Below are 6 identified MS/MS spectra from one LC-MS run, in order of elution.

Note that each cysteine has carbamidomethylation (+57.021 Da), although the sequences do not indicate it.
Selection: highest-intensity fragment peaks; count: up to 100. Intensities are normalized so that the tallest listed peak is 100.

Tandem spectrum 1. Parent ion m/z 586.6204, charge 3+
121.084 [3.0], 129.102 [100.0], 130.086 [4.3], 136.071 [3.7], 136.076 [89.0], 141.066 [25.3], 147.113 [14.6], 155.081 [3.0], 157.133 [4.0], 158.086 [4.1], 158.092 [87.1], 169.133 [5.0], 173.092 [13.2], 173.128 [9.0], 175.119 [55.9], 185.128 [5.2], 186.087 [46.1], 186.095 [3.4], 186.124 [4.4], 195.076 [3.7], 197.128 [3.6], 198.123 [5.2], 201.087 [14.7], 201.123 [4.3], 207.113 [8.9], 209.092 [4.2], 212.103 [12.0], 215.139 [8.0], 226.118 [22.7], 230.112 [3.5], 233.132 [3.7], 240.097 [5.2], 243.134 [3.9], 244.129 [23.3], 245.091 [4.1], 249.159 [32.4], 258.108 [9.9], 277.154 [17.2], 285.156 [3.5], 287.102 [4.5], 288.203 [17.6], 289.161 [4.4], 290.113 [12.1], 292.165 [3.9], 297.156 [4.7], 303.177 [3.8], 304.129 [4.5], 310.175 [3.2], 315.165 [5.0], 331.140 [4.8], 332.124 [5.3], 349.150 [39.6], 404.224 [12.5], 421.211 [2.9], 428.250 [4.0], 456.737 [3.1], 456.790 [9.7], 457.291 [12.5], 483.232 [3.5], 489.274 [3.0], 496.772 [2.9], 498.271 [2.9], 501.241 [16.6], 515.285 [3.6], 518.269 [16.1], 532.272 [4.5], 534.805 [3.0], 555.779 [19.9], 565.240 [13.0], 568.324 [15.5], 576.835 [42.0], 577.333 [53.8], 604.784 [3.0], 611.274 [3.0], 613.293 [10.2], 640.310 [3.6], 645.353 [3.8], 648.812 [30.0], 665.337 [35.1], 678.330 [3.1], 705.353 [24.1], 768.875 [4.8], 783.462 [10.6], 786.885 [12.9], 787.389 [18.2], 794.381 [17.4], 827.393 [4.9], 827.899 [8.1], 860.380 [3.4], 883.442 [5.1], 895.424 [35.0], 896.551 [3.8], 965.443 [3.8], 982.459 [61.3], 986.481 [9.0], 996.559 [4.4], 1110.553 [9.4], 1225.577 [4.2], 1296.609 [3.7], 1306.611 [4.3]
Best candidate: NAYLADKSTEFNTQR, probability 0.99
Chemical formula: C75H116N22O27 | Calculated mass: 1756.8380 Da | Precursor error: +0.8 ppm | Organism: Aliivibrio salmonicida
Peaks accounted for: [(136.076, "imm(Y)"), (157.133, "int(LA-CO)"), (158.092, "a2+"), (175.119, "y1+"), (185.128, "int(LA)"), (186.087, "b2+"), (212.103, "int(TQ-H2O)"), (230.112, "int(TQ)"), (244.129, "int(DK)"), (249.159, "int(YL-CO)"), (277.154, "int(YL)"), (303.177, "y2+"), (315.165, "int(ADK)"), (331.140, "b3-H2O+"), (332.124, "b3-NH3+"), (349.150, "b3+"), (404.224, "y3+"), (428.250, "int(LADK)"), (501.241, "y4-NH3+"), (518.269, "y4+"), (555.779, "y9++"), (604.784, "y10-NH3++"), (613.293, "y10++"), (648.812, "y11++"), (665.337, "y5+"), (705.353, "y12++"), (786.885, "y13++"), (787.389, "y13++ M+1"), (794.381, "y6+"), (895.424, "y7+"), (982.459, "y8+"), (1110.553, "y9+"), (1225.577, "y10+"), (1296.609, "y11+")]

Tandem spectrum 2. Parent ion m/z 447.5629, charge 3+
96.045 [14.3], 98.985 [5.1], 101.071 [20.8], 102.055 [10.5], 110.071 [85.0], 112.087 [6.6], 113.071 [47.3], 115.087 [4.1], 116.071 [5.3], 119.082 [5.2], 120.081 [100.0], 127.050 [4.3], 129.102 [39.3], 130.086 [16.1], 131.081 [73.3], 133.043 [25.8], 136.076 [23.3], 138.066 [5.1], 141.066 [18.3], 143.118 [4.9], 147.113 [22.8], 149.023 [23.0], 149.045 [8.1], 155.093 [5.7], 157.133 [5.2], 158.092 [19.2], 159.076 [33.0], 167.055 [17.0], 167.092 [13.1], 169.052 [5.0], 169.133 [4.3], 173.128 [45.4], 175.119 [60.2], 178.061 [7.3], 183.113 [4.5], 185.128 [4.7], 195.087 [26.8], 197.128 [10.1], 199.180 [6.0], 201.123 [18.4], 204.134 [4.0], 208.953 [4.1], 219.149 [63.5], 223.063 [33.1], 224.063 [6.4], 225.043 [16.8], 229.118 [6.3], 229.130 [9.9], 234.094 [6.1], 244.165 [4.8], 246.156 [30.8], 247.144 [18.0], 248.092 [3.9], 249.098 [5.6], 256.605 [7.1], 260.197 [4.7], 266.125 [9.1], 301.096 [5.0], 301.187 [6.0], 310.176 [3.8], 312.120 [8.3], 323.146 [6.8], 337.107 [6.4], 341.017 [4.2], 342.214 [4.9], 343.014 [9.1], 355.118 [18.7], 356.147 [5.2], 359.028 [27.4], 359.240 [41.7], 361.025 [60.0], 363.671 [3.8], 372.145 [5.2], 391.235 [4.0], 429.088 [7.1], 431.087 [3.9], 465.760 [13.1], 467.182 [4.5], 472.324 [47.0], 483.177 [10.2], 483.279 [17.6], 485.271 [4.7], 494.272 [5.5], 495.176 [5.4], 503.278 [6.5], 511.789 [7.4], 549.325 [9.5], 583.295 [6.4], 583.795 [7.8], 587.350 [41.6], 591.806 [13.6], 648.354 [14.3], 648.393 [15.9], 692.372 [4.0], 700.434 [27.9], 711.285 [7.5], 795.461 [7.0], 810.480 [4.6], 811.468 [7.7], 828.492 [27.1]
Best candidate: GTCGHQLDILAR, probability 0.99
Chemical formula: C55H93N19O18S | Calculated mass: 1339.6667 Da | Precursor error: +0.2 ppm | Organism: Aliivibrio salmonicida
Peaks accounted for: [(101.071, "imm(Q)"), (110.071, "imm(H)"), (112.087, "imm(R-NH3)"), (131.081, "a2+"), (133.043, "imm(C(cam))"), (141.066, "b2-H2O+"), (158.092, "y1-NH3+"), (159.076, "b2+"), (175.119, "y1+"), (229.130, "y2-NH3+"), (246.156, "y2+"), (248.092, "b5-H2O++"), (301.096, "b3-H2O+"), (312.120, "b6-H2O++"), (323.146, "int(GHQ)"), (342.214, "y3-NH3+"), (355.118, "int(CGH)"), (359.240, "y3+"), (472.324, "y4+"), (483.177, "int(CGHQ)"), (483.279, "y8++"), (495.176, "b5-H2O+"), (503.278, "y9-NH3++"), (511.789, "y9++"), (583.295, "y10-NH3++"), (583.795, "y10-NH3++ M+1"), (587.350, "y5+"), (591.806, "y10++"), (700.434, "y6+"), (810.480, "y7-H2O+"), (811.468, "y7-NH3+"), (828.492, "y7+")]

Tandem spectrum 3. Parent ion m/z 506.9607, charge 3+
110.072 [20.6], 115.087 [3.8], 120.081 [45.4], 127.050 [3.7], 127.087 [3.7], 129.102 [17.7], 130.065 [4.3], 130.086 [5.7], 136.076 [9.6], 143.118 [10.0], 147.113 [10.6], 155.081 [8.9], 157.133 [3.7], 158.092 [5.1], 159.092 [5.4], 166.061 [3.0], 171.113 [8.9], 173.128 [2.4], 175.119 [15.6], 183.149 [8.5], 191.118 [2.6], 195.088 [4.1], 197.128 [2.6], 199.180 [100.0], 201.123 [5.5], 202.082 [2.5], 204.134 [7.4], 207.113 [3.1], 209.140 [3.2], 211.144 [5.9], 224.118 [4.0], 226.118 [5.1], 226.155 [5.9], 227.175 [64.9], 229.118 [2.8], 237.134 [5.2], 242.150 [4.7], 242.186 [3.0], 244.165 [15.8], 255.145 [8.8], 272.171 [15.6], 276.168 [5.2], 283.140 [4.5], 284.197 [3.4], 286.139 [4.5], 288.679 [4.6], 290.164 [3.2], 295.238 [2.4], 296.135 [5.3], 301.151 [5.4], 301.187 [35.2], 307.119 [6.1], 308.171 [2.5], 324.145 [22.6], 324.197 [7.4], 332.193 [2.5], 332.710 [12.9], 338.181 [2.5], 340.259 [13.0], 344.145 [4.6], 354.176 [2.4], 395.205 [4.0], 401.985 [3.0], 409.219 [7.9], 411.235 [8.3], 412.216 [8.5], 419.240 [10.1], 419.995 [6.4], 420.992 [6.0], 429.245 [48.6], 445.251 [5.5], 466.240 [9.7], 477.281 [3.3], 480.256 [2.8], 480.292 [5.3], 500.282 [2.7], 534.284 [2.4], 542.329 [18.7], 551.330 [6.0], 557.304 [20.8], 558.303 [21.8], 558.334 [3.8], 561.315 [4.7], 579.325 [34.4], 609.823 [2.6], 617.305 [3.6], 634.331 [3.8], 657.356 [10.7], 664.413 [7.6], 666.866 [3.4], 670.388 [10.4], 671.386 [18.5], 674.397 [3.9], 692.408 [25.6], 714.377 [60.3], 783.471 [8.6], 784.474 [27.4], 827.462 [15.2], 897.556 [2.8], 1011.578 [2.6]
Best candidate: LGTHVAILGDLQGPK, probability 0.99
Chemical formula: C68H115N19O20 | Calculated mass: 1517.8566 Da | Precursor error: +2.4 ppm | Organism: Aliivibrio salmonicida
Peaks accounted for: [(110.072, "imm(H)"), (129.102, "y1-H2O+"), (130.086, "y1-NH3+"), (143.118, "a2+"), (147.113, "y1+"), (171.113, "b2+"), (226.155, "y2-H2O+"), (244.165, "y2+"), (283.140, "int(QGP)"), (284.197, "int(VAI)"), (286.139, "int(LGD)"), (290.164, "b6++"), (296.135, "int(GTH)"), (301.187, "y3+"), (308.171, "int(HVA)"), (338.181, "int(THV)"), (395.205, "int(GTHV)"), (409.219, "b4+"), (411.235, "y4-H2O+"), (412.216, "y4-NH3+"), (429.245, "y4+"), (542.329, "y5+"), (551.330, "a6+"), (561.315, "b6-H2O+"), (579.325, "b6+"), (657.356, "y6+"), (664.413, "a7+"), (674.397, "b7-H2O+"), (692.408, "b7+"), (714.377, "y7+"), (827.462, "y8+"), (1011.578, "y10+")]

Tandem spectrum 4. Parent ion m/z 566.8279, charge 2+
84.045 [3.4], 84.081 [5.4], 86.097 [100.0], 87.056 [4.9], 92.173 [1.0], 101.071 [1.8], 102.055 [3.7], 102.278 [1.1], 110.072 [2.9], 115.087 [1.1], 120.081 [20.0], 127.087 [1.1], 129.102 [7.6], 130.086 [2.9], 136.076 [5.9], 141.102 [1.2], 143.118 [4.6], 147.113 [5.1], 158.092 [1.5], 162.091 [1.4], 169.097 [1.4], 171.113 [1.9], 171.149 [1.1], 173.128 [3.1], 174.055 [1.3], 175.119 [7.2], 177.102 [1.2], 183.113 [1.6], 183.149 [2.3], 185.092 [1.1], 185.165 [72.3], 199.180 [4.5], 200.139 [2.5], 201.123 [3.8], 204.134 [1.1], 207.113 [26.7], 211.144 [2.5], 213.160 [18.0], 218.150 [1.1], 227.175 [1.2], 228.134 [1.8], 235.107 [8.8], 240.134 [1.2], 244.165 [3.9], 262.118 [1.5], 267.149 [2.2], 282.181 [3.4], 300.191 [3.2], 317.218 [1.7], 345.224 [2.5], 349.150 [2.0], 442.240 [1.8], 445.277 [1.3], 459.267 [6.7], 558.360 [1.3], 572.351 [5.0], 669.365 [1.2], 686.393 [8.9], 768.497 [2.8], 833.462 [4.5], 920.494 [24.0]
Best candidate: VISFNINGLR, probability 0.99
Chemical formula: C51H85N15O14 | Calculated mass: 1131.6400 Da | Precursor error: +1.1 ppm | Organism: Aliivibrio salmonicida
Peaks accounted for: [(86.097, "imm(L/I)"), (87.056, "imm(N)"), (120.081, "imm(F)"), (143.118, "int(GL-CO)"), (158.092, "y1-NH3+"), (171.113, "int(GL)"), (173.128, "int(IS-CO)"), (175.119, "y1+"), (183.113, "int(IS-H2O)"), (185.165, "a2+"), (200.139, "int(NI-CO)"), (201.123, "int(IS)"), (207.113, "int(SF-CO)"), (213.160, "b2+"), (228.134, "int(NI)"), (235.107, "int(SF)"), (262.118, "int(FN)"), (282.181, "b3-H2O+"), (300.191, "b3+"), (345.224, "y3+"), (349.150, "int(SFN)"), (442.240, "y4-NH3+"), (459.267, "y4+"), (572.351, "y5+"), (669.365, "y6-NH3+"), (686.393, "y6+"), (833.462, "y7+"), (920.494, "y8+")]

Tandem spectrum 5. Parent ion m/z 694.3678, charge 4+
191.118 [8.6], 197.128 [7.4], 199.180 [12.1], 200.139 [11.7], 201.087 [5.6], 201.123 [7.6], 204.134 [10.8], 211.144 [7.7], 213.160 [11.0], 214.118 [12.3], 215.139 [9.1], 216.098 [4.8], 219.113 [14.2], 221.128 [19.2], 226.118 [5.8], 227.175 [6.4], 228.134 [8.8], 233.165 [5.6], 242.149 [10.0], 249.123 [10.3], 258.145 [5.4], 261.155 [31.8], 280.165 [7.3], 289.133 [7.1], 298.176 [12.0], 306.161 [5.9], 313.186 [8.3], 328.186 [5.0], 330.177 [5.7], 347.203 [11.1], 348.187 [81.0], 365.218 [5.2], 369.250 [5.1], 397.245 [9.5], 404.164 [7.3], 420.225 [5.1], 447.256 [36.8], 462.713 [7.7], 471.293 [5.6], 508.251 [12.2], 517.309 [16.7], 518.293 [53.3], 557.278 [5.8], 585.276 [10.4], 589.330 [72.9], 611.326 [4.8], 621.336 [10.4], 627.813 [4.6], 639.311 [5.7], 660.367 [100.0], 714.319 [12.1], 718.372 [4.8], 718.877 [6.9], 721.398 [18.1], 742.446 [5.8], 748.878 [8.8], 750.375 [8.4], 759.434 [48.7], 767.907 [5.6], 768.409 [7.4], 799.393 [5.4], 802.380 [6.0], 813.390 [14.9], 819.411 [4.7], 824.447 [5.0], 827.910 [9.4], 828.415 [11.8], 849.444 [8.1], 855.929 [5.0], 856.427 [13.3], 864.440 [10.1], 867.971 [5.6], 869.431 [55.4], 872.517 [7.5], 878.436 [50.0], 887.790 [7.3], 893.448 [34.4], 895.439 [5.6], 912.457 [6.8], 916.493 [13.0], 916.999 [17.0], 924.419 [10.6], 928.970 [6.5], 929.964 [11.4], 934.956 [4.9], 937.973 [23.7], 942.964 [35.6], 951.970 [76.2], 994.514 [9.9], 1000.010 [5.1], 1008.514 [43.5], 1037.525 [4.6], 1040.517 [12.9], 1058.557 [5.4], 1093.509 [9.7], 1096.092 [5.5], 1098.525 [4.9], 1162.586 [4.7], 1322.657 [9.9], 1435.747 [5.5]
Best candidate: LGGGYHEVVADRIETGTFLVAAAVSGGK, probability 0.99
Chemical formula: C123H196N34O39 | Calculated mass: 2773.4399 Da | Precursor error: +0.8 ppm | Organism: Aliivibrio salmonicida
Peaks accounted for: [(200.139, "a3+"), (204.134, "y2+"), (213.160, "int(LV)"), (214.118, "int(AAA)"), (228.134, "b3+"), (242.149, "int(VAA)"), (258.145, "int(AVS)"), (261.155, "y3+"), (313.186, "int(VAAA)"), (328.186, "int(EVV)"), (330.177, "y4-H2O+"), (348.187, "y4+"), (447.256, "y5+"), (518.293, "y6+"), (585.276, "b6+"), (589.330, "y7+"), (627.813, "b12++"), (660.367, "y8+"), (714.319, "b7+"), (748.878, "b14++"), (759.434, "y9+"), (813.390, "b8+"), (827.910, "b16++"), (828.415, "b16++ M+1"), (869.431, "b17-H2O++"), (872.517, "y10+"), (878.436, "b17++"), (887.790, "y27+++"), (912.457, "b9+"), (942.964, "b18-H2O++"), (951.970, "b18++"), (1008.514, "b19++"), (1098.525, "b11+")]
Probably mixed in: FTPSLVITKEDVELGFER, charge 3, m/z 694.04; its peaks: b2+ 249.123, y4+ 508.251, y5+ 621.336, y6+ 750.375, y7+ 849.444, y9+ 1093.509, y11+ 1322.657, y12+ 1435.747

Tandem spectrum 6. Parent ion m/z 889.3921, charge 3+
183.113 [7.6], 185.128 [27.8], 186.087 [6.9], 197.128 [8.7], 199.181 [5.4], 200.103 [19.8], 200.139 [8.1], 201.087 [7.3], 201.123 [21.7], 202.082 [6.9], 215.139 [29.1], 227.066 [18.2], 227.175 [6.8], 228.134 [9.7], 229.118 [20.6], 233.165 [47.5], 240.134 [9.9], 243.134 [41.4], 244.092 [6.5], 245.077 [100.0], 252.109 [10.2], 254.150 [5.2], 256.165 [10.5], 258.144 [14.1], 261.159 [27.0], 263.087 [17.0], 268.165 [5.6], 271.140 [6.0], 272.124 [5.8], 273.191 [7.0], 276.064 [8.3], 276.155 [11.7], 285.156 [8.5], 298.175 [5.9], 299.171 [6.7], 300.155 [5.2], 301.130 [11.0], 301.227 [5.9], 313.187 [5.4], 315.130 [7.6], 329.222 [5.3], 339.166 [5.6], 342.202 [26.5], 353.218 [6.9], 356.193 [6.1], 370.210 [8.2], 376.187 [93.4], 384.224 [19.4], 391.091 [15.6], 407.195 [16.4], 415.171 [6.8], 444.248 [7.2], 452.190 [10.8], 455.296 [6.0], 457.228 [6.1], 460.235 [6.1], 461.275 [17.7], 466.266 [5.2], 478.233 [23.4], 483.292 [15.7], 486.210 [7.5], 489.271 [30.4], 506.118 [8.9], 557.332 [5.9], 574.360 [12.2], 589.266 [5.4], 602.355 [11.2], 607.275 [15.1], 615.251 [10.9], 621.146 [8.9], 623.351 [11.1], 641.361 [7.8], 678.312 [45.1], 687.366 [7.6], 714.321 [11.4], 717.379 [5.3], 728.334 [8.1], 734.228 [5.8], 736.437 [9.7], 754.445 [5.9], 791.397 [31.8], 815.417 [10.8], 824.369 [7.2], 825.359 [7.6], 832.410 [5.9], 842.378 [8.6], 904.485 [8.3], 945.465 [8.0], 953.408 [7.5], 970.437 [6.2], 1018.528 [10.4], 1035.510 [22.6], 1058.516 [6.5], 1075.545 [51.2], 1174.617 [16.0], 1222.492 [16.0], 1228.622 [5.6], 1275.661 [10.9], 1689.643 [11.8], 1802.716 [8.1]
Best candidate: FLDLLDDCDDVQQVYHNAELED, probability 0.90
Chemical formula: C114H168N28O44S | Calculated mass: 2665.1490 Da | Precursor error: +2.1 ppm | Organism: Aliivibrio salmonicida
Peaks accounted for: [(233.165, "a2+"), (245.077, "y2-H2O+"), (261.159, "b2+"), (263.087, "y2+"), (315.130, "int(NAE)"), (342.202, "int(LDL)"), (356.193, "int(VQQ)"), (376.187, "b3+"), (391.091, "int(DDC)"), (415.171, "int(YHN)"), (452.190, "int(HNAE)"), (457.228, "int(DLLD)"), (461.275, "a4+"), (486.210, "int(YHNA)"), (489.271, "b4+"), (506.118, "int(DDCD)"), (574.360, "a5+"), (602.355, "b5+"), (714.321, "y12-NH3++"), (717.379, "b6+"), (832.410, "b7+"), (1222.492, "b10+")]
Probably mixed in: AIAQVGTISANSDYTVGNLIAEAMEK, charge 3, m/z 889.45; its peaks: b2+ 185.128, b3+ 256.165, y2+ 276.155, b4+ 384.224, y3+ 407.195, y4+ 478.233, b5+ 483.292, y5+ 607.275, b7+ 641.361, y6+ 678.312, b8+ 754.445, y7+ 791.397, y8+ 904.485, y9+ 1018.528, y10+ 1075.545, y11+ 1174.617, b13+ 1228.622, y12+ 1275.661

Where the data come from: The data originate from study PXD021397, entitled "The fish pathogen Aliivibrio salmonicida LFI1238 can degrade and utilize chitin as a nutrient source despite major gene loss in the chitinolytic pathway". The analysed material came from Aliivibrio salmonicida LFI1238. Experimental condition: strain: LFI1238; medium: minimal medium with 1% beta-chitin as sole carbon source; time: mid-exponential phase. Digestion protease: trypsin. For these measurements the instrument was Q Exactive and fragmentation was done by HCD.